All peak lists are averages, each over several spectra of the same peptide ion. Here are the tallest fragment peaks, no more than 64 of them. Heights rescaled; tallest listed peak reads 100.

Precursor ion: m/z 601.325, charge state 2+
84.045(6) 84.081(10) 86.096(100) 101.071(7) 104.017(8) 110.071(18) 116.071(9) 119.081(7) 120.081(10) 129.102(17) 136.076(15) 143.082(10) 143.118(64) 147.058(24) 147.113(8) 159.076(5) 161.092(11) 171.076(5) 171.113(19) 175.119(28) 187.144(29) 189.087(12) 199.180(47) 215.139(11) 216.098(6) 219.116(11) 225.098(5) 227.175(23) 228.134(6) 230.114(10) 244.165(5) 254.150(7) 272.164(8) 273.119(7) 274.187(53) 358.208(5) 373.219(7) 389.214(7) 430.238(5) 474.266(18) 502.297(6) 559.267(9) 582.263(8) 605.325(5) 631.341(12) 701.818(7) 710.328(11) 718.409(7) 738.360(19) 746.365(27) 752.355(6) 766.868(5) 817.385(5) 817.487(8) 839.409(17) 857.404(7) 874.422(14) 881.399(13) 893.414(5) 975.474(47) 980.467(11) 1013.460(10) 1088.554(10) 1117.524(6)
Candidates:
#1 IITQDEIDVR [65%]
#2 ILTQDEIDVR [35%]
Fragment annotation (top candidate): 84.045 imm E-H2O; 86.096 imm L/I; 101.071 imm Q; 175.119 y(1)+; 187.144 internal-IT-CO; 199.180 a(2)+; 215.139 internal-IT; 227.175 b(2)+; 230.114 internal-TQ; 274.187 y(2)+; 389.214 y(3)+; 502.297 y(4)+; 631.341 y(5)+; 746.365 y(6)+; 857.404 y(7)-NH3+; 874.422 y(7)+; 975.474 y(8)+; 1088.554 y(9)+

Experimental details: Species: Escherichia coli. The fragments were produced by HCD.